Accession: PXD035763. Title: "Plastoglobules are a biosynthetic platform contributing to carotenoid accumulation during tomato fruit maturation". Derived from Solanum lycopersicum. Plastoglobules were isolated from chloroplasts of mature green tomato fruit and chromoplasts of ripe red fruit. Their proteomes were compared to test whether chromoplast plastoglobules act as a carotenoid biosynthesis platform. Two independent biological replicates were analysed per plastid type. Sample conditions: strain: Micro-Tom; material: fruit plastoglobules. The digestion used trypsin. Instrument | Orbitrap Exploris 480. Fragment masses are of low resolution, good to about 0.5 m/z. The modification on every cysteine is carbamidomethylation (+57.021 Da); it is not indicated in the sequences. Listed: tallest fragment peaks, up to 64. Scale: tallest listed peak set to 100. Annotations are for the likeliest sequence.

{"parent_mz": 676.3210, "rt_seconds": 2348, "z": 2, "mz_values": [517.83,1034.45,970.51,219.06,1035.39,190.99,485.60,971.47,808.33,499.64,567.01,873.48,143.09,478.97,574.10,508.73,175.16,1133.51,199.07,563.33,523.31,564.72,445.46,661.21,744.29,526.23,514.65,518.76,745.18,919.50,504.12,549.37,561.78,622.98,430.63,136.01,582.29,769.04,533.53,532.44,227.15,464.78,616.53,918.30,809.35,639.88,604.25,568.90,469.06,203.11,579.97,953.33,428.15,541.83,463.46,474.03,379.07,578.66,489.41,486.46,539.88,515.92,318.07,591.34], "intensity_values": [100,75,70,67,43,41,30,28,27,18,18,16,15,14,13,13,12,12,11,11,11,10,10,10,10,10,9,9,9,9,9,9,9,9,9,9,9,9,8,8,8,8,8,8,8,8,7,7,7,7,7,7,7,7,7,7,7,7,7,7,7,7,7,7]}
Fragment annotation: y1 175.16 | y7 808.33 | y9 1034.45 | y9^2 517.83 | y10 1133.51 | b2 219.06 | b3 318.07 | y4-17 428.15 | y9-18^2 508.73 | b5-18 526.23 | a2 190.99 | y7 isotope 809.35 | y9 isotope 1035.39
Suggested sequence: SMVPESM[Oxidation]EAAKR - 0.99
Modifications: oxidation on M7; Chemical formula: C54H94N16O20S2; Theoretical neutral mass: 1350.6272 Da; Precursor mass error: +0.2 ppm; Bond coverage: 4 of 11; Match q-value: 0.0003; From protein: Oleosin (LOC101258512, A0A3Q7F876); Residues: 105-116; Organism: Solanum lycopersicum